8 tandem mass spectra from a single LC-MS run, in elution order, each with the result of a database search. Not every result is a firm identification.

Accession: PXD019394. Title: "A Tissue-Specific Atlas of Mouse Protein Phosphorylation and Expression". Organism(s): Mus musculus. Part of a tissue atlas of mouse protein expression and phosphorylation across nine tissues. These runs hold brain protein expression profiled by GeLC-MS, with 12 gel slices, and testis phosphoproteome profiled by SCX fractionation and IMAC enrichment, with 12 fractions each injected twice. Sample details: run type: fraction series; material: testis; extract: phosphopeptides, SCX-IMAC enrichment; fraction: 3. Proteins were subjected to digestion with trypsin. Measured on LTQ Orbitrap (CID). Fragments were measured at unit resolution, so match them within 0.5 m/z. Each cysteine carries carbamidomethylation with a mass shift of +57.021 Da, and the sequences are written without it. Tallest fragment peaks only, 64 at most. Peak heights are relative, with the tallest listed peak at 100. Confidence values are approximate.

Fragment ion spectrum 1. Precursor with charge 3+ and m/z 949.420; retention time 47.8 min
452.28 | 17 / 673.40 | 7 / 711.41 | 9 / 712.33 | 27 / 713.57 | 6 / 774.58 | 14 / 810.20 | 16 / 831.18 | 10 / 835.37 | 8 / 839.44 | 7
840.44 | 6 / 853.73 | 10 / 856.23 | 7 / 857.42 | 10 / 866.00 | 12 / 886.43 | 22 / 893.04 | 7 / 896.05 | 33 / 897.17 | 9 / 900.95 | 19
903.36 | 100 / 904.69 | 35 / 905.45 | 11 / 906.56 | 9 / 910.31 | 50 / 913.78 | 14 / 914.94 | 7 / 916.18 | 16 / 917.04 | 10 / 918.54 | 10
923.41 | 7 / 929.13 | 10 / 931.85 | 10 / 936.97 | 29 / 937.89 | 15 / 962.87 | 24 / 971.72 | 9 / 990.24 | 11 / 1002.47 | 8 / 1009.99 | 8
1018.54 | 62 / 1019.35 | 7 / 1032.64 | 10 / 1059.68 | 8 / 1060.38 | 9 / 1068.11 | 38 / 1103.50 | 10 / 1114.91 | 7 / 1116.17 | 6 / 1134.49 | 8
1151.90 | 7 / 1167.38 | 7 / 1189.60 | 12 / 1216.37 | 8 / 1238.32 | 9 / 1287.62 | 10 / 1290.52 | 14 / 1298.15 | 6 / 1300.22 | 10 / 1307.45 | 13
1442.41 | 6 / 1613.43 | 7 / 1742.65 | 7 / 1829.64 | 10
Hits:
1. NGSDS(ph)GLVGSGSSISDLESLPNNNSETK isolated at M+1, 45%
2. NGS(ph)DSGLVGSGSSISDLESLPNNNSETK isolated at M+1, 40%
The site of the modification is ambiguous.
Matched peaks for the first candidate:
452.28 | 17 "y8++" / 673.40 | 7 "y12++" / 711.41 | 9 "b7" / 712.33 | 27 "b8-H3PO4" / 713.57 | 6 "none" / 774.58 | 14 "y14++" / 810.20 | 16 "b8" / 831.18 | 10 "y15++" / 835.37 | 8 "none" / 839.44 | 7 "a9"
840.44 | 6 "none" / 853.73 | 10 "none" / 856.23 | 7 "b10-H3PO4" / 857.42 | 10 "none" / 866.00 | 12 "none" / 886.43 | 22 "y8-NH3" / 893.04 | 7 "none" / 896.05 | 33 "none" / 897.17 | 9 "none" / 900.95 | 19 "none"
903.36 | 100 "y8" / 904.69 | 35 "none" / 905.45 | 11 "none" / 906.56 | 9 "none" / 910.31 | 50 "none" / 913.78 | 14 "none" / 914.94 | 7 "none" / 916.18 | 16 "none" / 917.04 | 10 "none" / 918.54 | 10 "none"
923.41 | 7 "b20-H3PO4++" / 929.13 | 10 "none" / 931.85 | 10 "none" / 936.97 | 29 "none" / 937.89 | 15 "none" / 962.87 | 24 "b20-H2O++" / 971.72 | 9 "b21-H3PO4++ or b20++" / 990.24 | 11 "y19++" / 1002.47 | 8 "none" / 1009.99 | 8 "none"
1018.54 | 62 "y20++" / 1019.35 | 7 "none" / 1032.64 | 10 "none" / 1059.68 | 8 "none" / 1060.38 | 9 "none" / 1068.11 | 38 "y21++" / 1103.50 | 10 "y10" / 1114.91 | 7 "none" / 1116.17 | 6 "none" / 1134.49 | 8 "b23++"
1151.90 | 7 "none" / 1167.38 | 7 "b13-H2O" / 1189.60 | 12 "none" / 1216.37 | 8 "none" / 1238.32 | 9 "none" / 1287.62 | 10 "b15-H3PO4" / 1290.52 | 14 "b26-H2O++" / 1298.15 | 6 "none" / 1300.22 | 10 "none" / 1307.45 | 13 "none"
1442.41 | 6 "none" / 1613.43 | 7 "b17" / 1742.65 | 7 "b18" / 1829.64 | 10 "b19"

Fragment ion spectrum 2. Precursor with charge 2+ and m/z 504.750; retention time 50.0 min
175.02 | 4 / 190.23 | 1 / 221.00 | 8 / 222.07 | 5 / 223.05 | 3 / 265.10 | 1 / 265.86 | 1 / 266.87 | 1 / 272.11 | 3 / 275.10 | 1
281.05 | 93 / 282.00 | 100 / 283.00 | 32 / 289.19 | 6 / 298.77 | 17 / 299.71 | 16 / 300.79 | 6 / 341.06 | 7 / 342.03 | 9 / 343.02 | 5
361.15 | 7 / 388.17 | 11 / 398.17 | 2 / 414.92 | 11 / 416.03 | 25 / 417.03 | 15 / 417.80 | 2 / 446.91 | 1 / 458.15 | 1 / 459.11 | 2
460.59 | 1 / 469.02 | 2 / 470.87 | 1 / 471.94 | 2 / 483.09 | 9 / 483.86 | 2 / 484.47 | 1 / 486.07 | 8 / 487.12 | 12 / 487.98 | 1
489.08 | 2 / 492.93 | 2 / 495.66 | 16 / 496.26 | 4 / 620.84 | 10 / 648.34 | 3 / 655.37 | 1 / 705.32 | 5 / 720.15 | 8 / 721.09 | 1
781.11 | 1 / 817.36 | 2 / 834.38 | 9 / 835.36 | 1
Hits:
1. (carb)-MEGFIVNR, 40%
Matched peaks:
175.02 | 4 "none" / 190.23 | 1 "none" / 221.00 | 8 "none" / 222.07 | 5 "none" / 223.05 | 3 "none" / 265.10 | 1 "none" / 265.86 | 1 "none" / 266.87 | 1 "none" / 272.11 | 3 "y2-NH3" / 275.10 | 1 "none"
281.05 | 93 "none" / 282.00 | 100 "none" / 283.00 | 32 "none" / 289.19 | 6 "y2" / 298.77 | 17 "none" / 299.71 | 16 "none" / 300.79 | 6 "none" / 341.06 | 7 "none" / 342.03 | 9 "none" / 343.02 | 5 "none"
361.15 | 7 "b3" / 388.17 | 11 "y3" / 398.17 | 2 "none" / 414.92 | 11 "none" / 416.03 | 25 "none" / 417.03 | 15 "none" / 417.80 | 2 "none" / 446.91 | 1 "none" / 458.15 | 1 "none" / 459.11 | 2 "none"
460.59 | 1 "none" / 469.02 | 2 "none" / 470.87 | 1 "none" / 471.94 | 2 "none" / 483.09 | 9 "none" / 483.86 | 2 "none" / 484.47 | 1 "none" / 486.07 | 8 "none" / 487.12 | 12 "none" / 487.98 | 1 "none"
489.08 | 2 "none" / 492.93 | 2 "none" / 495.66 | 16 "prec-H2O++" / 496.26 | 4 "none" / 620.84 | 10 "none" / 648.34 | 3 "y5" / 655.37 | 1 "none" / 705.32 | 5 "y6" / 720.15 | 8 "b6" / 721.09 | 1 "b6 isotope"
781.11 | 1 "none" / 817.36 | 2 "none" / 834.38 | 9 "y7 or b7" / 835.36 | 1 "none"

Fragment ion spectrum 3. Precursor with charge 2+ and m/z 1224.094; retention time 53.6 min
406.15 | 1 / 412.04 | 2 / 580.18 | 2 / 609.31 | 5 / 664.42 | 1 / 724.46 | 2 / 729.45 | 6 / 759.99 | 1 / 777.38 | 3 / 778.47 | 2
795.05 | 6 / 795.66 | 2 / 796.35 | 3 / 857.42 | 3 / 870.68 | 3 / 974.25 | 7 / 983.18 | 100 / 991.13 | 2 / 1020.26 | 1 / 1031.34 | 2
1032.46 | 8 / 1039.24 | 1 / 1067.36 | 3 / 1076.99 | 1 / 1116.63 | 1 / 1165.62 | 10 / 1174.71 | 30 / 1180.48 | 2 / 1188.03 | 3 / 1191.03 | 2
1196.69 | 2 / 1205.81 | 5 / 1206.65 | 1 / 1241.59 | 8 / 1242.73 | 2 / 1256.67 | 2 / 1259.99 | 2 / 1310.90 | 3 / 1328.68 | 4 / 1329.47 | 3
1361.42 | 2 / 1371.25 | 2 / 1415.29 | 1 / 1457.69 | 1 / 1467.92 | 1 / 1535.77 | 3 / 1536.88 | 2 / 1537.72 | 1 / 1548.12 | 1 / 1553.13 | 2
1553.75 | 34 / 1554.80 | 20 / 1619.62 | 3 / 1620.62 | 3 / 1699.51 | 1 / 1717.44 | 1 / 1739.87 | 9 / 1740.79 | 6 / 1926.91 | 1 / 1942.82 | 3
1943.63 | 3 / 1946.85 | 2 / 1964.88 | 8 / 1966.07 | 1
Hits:
1. S(ph)QSVPGAWPGASPLSSQPLLGSSR isolated at M+1, 70%
2. SQS(ph)VPGAWPGASPLSSQPLLGSSR isolated at M+1, 20%
The site of the modification is ambiguous.
Matched peaks for the first candidate:
406.15 | 1 "y4" / 412.04 | 2 "none" / 580.18 | 2 "none" / 609.31 | 5 "b7-H3PO4" / 664.42 | 1 "none" / 724.46 | 2 "none" / 729.45 | 6 "y7" / 759.99 | 1 "none" / 777.38 | 3 "y16++" / 778.47 | 2 "none"
795.05 | 6 "none" / 795.66 | 2 "none" / 796.35 | 3 "none" / 857.42 | 3 "y8" / 870.68 | 3 "y17++" / 974.25 | 7 "none" / 983.18 | 100 "y20++" / 991.13 | 2 "none" / 1020.26 | 1 "none" / 1031.34 | 2 "y10"
1032.46 | 8 "y21++" / 1039.24 | 1 "none" / 1067.36 | 3 "none" / 1076.99 | 1 "none" / 1116.63 | 1 "none" / 1165.62 | 10 "none" / 1174.71 | 30 "prec-H3PO4++" / 1180.48 | 2 "none" / 1188.03 | 3 "none" / 1191.03 | 2 "none"
1196.69 | 2 "none" / 1205.81 | 5 "none" / 1206.65 | 1 "none" / 1241.59 | 8 "y12" / 1242.73 | 2 "y12 isotope" / 1256.67 | 2 "none" / 1259.99 | 2 "none" / 1310.90 | 3 "none" / 1328.68 | 4 "y13" / 1329.47 | 3 "none"
1361.42 | 2 "none" / 1371.25 | 2 "none" / 1415.29 | 1 "none" / 1457.69 | 1 "none" / 1467.92 | 1 "none" / 1535.77 | 3 "y16-H2O" / 1536.88 | 2 "none" / 1537.72 | 1 "none" / 1548.12 | 1 "none" / 1553.13 | 2 "none"
1553.75 | 34 "y16" / 1554.80 | 20 "y16 isotope" / 1619.62 | 3 "b17-H3PO4" / 1620.62 | 3 "b17-H3PO4 isotope" / 1699.51 | 1 "none" / 1717.44 | 1 "none" / 1739.87 | 9 "y17" / 1740.79 | 6 "y17 isotope" / 1926.91 | 1 "none" / 1942.82 | 3 "b20-H3PO4"
1943.63 | 3 "b20-H3PO4 isotope" / 1946.85 | 2 "y20-H2O" / 1964.88 | 8 "y20" / 1966.07 | 1 "y20 isotope"

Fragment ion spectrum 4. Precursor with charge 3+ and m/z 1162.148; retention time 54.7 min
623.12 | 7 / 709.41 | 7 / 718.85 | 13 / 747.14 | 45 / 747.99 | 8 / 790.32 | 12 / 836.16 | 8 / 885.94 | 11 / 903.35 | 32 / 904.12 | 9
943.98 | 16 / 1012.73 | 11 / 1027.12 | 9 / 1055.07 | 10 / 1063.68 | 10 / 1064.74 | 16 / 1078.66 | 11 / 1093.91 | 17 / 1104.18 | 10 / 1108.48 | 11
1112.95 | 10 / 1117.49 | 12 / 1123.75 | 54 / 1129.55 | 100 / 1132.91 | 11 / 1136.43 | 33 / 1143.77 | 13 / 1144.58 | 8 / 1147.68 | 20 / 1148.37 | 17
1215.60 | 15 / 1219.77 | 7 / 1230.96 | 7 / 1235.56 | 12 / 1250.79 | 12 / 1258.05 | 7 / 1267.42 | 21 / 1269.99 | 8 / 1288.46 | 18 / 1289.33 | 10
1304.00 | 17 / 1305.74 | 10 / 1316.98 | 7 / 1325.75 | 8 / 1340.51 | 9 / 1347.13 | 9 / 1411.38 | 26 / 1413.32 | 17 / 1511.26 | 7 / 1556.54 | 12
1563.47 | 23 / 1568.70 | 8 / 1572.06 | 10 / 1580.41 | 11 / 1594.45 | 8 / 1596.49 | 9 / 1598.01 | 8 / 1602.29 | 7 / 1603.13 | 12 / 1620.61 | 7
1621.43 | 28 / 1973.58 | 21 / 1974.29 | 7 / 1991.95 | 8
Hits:
1. SEGFELYNNSAQNGS(ph)PESPQMPWTEYSEPK isolated at M+1, 40%
2. SEGFELYNNSAQN(deam)GS(ph)PESPQMPWTEYSEPK, 20%
3. S(ph)EGFELYNNSAQNGSPESPQMPWTEYSEPK isolated at M+1, 15%
4. SEGFELYNNS(ph)AQNGSPESPQMPWTEYSEPK isolated at M+1, 5%
Matched peaks for the first candidate:
623.12 | 7 "y5" / 709.41 | 7 "none" / 718.85 | 13 "none" / 747.14 | 45 "y12++" / 747.99 | 8 "none" / 790.32 | 12 "y13++" / 836.16 | 8 "none" / 885.94 | 11 "none" / 903.35 | 32 "y15++" / 904.12 | 9 "none"
943.98 | 16 "b17-H2O++" / 1012.73 | 11 "none" / 1027.12 | 9 "none" / 1055.07 | 10 "none" / 1063.68 | 10 "y18-H2O++" / 1064.74 | 16 "none" / 1078.66 | 11 "none" / 1093.91 | 17 "none" / 1104.18 | 10 "none" / 1108.48 | 11 "none"
1112.95 | 10 "none" / 1117.49 | 12 "none" / 1123.75 | 54 "none" / 1129.55 | 100 "prec-H3PO4+++" / 1132.91 | 11 "none" / 1136.43 | 33 "y9 or y19++" / 1143.77 | 13 "none" / 1144.58 | 8 "none" / 1147.68 | 20 "none" / 1148.37 | 17 "none"
1215.60 | 15 "y21++" / 1219.77 | 7 "none" / 1230.96 | 7 "none" / 1235.56 | 12 "none" / 1250.79 | 12 "none" / 1258.05 | 7 "none" / 1267.42 | 21 "y10" / 1269.99 | 8 "none" / 1288.46 | 18 "none" / 1289.33 | 10 "none"
1304.00 | 17 "none" / 1305.74 | 10 "none" / 1316.98 | 7 "none" / 1325.75 | 8 "none" / 1340.51 | 9 "b12" / 1347.13 | 9 "none" / 1411.38 | 26 "y24++" / 1413.32 | 17 "none" / 1511.26 | 7 "none" / 1556.54 | 12 "b27++ or y27-H3PO4++"
1563.47 | 23 "none" / 1568.70 | 8 "none" / 1572.06 | 10 "b28-H3PO4++" / 1580.41 | 11 "none" / 1594.45 | 8 "none" / 1596.49 | 9 "none" / 1598.01 | 8 "none" / 1602.29 | 7 "none" / 1603.13 | 12 "none" / 1620.61 | 7 "none"
1621.43 | 28 "none" / 1973.58 | 21 "none" / 1974.29 | 7 "none" / 1991.95 | 8 "b18"

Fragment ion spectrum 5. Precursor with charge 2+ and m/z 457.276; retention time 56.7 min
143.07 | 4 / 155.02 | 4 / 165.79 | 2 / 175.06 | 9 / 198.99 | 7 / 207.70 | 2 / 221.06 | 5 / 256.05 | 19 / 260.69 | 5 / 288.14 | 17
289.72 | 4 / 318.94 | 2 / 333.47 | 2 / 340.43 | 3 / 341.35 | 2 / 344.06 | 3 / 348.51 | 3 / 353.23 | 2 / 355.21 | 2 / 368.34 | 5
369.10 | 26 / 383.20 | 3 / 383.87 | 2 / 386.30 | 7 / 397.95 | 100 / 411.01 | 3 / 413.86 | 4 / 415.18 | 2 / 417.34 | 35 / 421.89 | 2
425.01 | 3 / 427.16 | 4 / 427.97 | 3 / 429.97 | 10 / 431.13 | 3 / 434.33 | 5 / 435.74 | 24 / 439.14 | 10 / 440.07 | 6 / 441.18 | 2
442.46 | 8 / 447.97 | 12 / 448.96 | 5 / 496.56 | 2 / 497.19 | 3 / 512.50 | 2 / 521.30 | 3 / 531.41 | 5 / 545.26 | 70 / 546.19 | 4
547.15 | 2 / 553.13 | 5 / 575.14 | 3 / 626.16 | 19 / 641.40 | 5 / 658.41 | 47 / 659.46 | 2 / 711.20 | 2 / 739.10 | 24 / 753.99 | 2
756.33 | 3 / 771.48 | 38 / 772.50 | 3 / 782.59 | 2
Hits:
1. (carb)-VILQELR, 90%
Mods: carbamylation on the N-terminus | Chemical formula: C40H72N12O12 | Calculated monoisotopic mass: 912.5393 Da | Explained intensity: 50%
Matched peaks:
143.07 | 4 "b1" / 155.02 | 4 "none" / 165.79 | 2 "none" / 175.06 | 9 "y1" / 198.99 | 7 "none" / 207.70 | 2 "none" / 221.06 | 5 "none" / 256.05 | 19 "b2" / 260.69 | 5 "none" / 288.14 | 17 "y2"
289.72 | 4 "none" / 318.94 | 2 "none" / 333.47 | 2 "none" / 340.43 | 3 "none" / 341.35 | 2 "none" / 344.06 | 3 "none" / 348.51 | 3 "none" / 353.23 | 2 "none" / 355.21 | 2 "none" / 368.34 | 5 "none"
369.10 | 26 "b3" / 383.20 | 3 "none" / 383.87 | 2 "none" / 386.30 | 7 "none" / 397.95 | 100 "none" / 411.01 | 3 "none" / 413.86 | 4 "none" / 415.18 | 2 "none" / 417.34 | 35 "y3" / 421.89 | 2 "none"
425.01 | 3 "none" / 427.16 | 4 "none" / 427.97 | 3 "none" / 429.97 | 10 "none" / 431.13 | 3 "none" / 434.33 | 5 "none" / 435.74 | 24 "none" / 439.14 | 10 "none" / 440.07 | 6 "none" / 441.18 | 2 "none"
442.46 | 8 "none" / 447.97 | 12 "prec-H2O++" / 448.96 | 5 "none" / 496.56 | 2 "none" / 497.19 | 3 "b4" / 512.50 | 2 "none" / 521.30 | 3 "none" / 531.41 | 5 "none" / 545.26 | 70 "y4" / 546.19 | 4 "y4 isotope"
547.15 | 2 "none" / 553.13 | 5 "none" / 575.14 | 3 "none" / 626.16 | 19 "b5" / 641.40 | 5 "y5-NH3" / 658.41 | 47 "y5" / 659.46 | 2 "y5 isotope" / 711.20 | 2 "none" / 739.10 | 24 "none" / 753.99 | 2 "none"
756.33 | 3 "none" / 771.48 | 38 "y6" / 772.50 | 3 "y6 isotope" / 782.59 | 2 "none"

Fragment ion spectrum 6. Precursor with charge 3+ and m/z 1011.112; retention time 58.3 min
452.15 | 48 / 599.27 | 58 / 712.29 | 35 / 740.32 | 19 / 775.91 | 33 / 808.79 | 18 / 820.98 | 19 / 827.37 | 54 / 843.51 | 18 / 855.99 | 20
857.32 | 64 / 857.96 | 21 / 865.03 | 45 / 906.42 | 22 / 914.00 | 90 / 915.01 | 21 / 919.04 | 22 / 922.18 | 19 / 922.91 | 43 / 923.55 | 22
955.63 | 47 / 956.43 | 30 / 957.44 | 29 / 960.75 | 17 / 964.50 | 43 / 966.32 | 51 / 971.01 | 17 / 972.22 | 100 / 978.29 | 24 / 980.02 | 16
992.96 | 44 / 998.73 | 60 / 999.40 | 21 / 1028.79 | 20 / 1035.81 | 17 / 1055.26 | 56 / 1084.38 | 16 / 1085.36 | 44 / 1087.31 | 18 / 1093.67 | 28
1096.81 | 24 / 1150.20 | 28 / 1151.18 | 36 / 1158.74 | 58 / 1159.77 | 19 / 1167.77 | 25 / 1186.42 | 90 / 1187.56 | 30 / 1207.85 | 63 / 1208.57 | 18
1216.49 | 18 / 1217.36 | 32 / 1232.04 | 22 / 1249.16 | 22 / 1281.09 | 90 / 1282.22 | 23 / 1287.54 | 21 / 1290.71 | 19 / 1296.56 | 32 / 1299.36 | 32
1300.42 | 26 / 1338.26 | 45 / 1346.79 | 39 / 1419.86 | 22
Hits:
1. GIST(ph)PERTPS(ph)PVDAYLTEEDLFNYR isolated at M+1, 50%
2. GIST(ph)PERT(ph)PSPVDAYLTEEDLFNYR isolated at M+1, 20%
3. GIS(ph)TPERTPS(ph)PVDAYLTEEDLFNYR isolated at M+1, 10%
4. GIST(ph)PERTPSPVDAY(ph)LTEEDLFNYR isolated at M+1, 5%
The site of the modification is ambiguous.
Matched peaks for the first candidate:
452.15 | 48 "y3" / 599.27 | 58 "y4" / 712.29 | 35 "y5" / 740.32 | 19 "b13-H2O++" / 775.91 | 33 "b14-H2O++" / 808.79 | 18 "none" / 820.98 | 19 "none" / 827.37 | 54 "y6" / 843.51 | 18 "none" / 855.99 | 20 "none"
857.32 | 64 "none" / 857.96 | 21 "none" / 865.03 | 45 "y21+++" / 906.42 | 22 "none" / 914.00 | 90 "b16-H2O++ or y15-H2O++" / 915.01 | 21 "none" / 919.04 | 22 "none" / 922.18 | 19 "none" / 922.91 | 43 "y15++ or b16++" / 923.55 | 22 "none"
955.63 | 47 "none" / 956.43 | 30 "none" / 957.44 | 29 "none" / 960.75 | 17 "none" / 964.50 | 43 "b17-H2O++" / 966.32 | 51 "none" / 971.01 | 17 "none" / 972.22 | 100 "none" / 978.29 | 24 "prec-H3PO4+++" / 980.02 | 16 "none"
992.96 | 44 "none" / 998.73 | 60 "none" / 999.40 | 21 "none" / 1028.79 | 20 "none" / 1035.81 | 17 "none" / 1055.26 | 56 "y17++" / 1084.38 | 16 "none" / 1085.36 | 44 "y8" / 1087.31 | 18 "none" / 1093.67 | 28 "none"
1096.81 | 24 "none" / 1150.20 | 28 "none" / 1151.18 | 36 "none" / 1158.74 | 58 "none" / 1159.77 | 19 "none" / 1167.77 | 25 "b21-H3PO4++" / 1186.42 | 90 "y9 or b10" / 1187.56 | 30 "none" / 1207.85 | 63 "none" / 1208.57 | 18 "none"
1216.49 | 18 "b21++" / 1217.36 | 32 "none" / 1232.04 | 22 "none" / 1249.16 | 22 "none" / 1281.09 | 90 "b22-H2O++" / 1282.22 | 23 "none" / 1287.54 | 21 "y21-H2O++" / 1290.71 | 19 "none" / 1296.56 | 32 "y21++" / 1299.36 | 32 "none"
1300.42 | 26 "none" / 1338.26 | 45 "y22-H3PO4++ or b23-H2O++" / 1346.79 | 39 "none" / 1419.86 | 22 "none"

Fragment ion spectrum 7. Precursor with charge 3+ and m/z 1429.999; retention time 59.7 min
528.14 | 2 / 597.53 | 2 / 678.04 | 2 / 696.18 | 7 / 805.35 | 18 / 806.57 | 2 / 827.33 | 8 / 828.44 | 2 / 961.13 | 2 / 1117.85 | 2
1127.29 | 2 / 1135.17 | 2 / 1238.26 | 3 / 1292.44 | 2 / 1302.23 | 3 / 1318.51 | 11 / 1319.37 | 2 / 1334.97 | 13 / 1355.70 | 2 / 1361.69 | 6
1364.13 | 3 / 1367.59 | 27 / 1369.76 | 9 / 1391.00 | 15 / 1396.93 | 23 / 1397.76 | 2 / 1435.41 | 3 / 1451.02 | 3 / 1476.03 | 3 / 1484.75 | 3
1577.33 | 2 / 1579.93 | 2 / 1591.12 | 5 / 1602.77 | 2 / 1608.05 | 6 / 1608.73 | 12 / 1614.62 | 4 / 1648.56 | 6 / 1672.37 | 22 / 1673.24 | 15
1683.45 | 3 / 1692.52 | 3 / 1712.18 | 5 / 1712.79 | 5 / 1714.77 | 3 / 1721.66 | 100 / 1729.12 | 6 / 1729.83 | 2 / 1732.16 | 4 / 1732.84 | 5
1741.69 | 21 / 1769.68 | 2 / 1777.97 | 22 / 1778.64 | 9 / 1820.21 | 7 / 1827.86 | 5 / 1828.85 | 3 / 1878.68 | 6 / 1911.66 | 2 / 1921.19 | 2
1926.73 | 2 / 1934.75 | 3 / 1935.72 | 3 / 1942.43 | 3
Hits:
1. SVPTFTVIPEGPRS(ph)PS(ph)PLMVVDN(deam)EEEPMEGVPLEQYR isolated at M+1, 75%
2. SVPTFTVIPEGPRS(ph)PS(ph)PLMVVDNEEEPMEGVPLEQYR isolated at M+2, 10%
The extra dalton could be deamidation or an isotope peak.
Matched peaks for the first candidate:
528.14 | 2 "none" / 597.53 | 2 "none" / 678.04 | 2 "none" / 696.18 | 7 "none" / 805.35 | 18 "y6" / 806.57 | 2 "none" / 827.33 | 8 "none" / 828.44 | 2 "none" / 961.13 | 2 "none" / 1117.85 | 2 "none"
1127.29 | 2 "none" / 1135.17 | 2 "none" / 1238.26 | 3 "y21++" / 1292.44 | 2 "none" / 1302.23 | 3 "none" / 1318.51 | 11 "y11" / 1319.37 | 2 "y11 isotope" / 1334.97 | 13 "none" / 1355.70 | 2 "none" / 1361.69 | 6 "none"
1364.13 | 3 "none" / 1367.59 | 27 "y35+++" / 1369.76 | 9 "y23++" / 1391.00 | 15 "none" / 1396.93 | 23 "prec-H3PO4+++" / 1397.76 | 2 "none" / 1435.41 | 3 "none" / 1451.02 | 3 "none" / 1476.03 | 3 "none" / 1484.75 | 3 "b27-H3PO4++"
1577.33 | 2 "none" / 1579.93 | 2 "none" / 1591.12 | 5 "none" / 1602.77 | 2 "none" / 1608.05 | 6 "none" / 1608.73 | 12 "y27++" / 1614.62 | 4 "b29-H3PO4++" / 1648.56 | 6 "none" / 1672.37 | 22 "none" / 1673.24 | 15 "none"
1683.45 | 3 "none" / 1692.52 | 3 "none" / 1712.18 | 5 "none" / 1712.79 | 5 "y29-H2O++" / 1714.77 | 3 "b16-H3PO4" / 1721.66 | 100 "y29++" / 1729.12 | 6 "none" / 1729.83 | 2 "none" / 1732.16 | 4 "none" / 1732.84 | 5 "b31-H2O++"
1741.69 | 21 "b31++ or b32-H3PO4++" / 1769.68 | 2 "none" / 1777.97 | 22 "y30++" / 1778.64 | 9 "none" / 1820.21 | 7 "none" / 1827.86 | 5 "y31++" / 1828.85 | 3 "none" / 1878.68 | 6 "y32++" / 1911.66 | 2 "b34++" / 1921.19 | 2 "none"
1926.73 | 2 "none" / 1934.75 | 3 "none" / 1935.72 | 3 "none" / 1942.43 | 3 "none"

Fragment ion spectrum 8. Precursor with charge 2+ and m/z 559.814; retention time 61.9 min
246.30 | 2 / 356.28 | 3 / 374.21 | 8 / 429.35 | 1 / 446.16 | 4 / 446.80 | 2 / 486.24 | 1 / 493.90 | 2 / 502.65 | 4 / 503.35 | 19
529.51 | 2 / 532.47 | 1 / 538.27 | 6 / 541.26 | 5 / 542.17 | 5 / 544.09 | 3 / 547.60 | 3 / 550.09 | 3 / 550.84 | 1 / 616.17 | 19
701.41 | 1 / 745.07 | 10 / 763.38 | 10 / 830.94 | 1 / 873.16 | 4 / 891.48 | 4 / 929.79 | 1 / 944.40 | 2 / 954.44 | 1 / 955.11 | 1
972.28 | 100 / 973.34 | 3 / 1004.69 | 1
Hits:
1. (carb)-ALQFLEQVK, 90%
Mods: carbamylation on the N-terminus | Chemical formula: C51H83N13O15 | Calculated monoisotopic mass: 1117.6132 Da | Explained intensity: 77%
Matched peaks:
246.30 | 2 "none" / 356.28 | 3 "none" / 374.21 | 8 "y3" / 429.35 | 1 "none" / 446.16 | 4 "y7++" / 446.80 | 2 "none" / 486.24 | 1 "none" / 493.90 | 2 "y8-H2O++" / 502.65 | 4 "none" / 503.35 | 19 "y4 or b4"
529.51 | 2 "none" / 532.47 | 1 "none" / 538.27 | 6 "none" / 541.26 | 5 "none" / 542.17 | 5 "none" / 544.09 | 3 "none" / 547.60 | 3 "none" / 550.09 | 3 "none" / 550.84 | 1 "none" / 616.17 | 19 "y5 or b5"
701.41 | 1 "none" / 745.07 | 10 "b6" / 763.38 | 10 "y6" / 830.94 | 1 "none" / 873.16 | 4 "none" / 891.48 | 4 "y7" / 929.79 | 1 "none" / 944.40 | 2 "none" / 954.44 | 1 "none" / 955.11 | 1 "none"
972.28 | 100 "b8" / 973.34 | 3 "b8 isotope" / 1004.69 | 1 "none"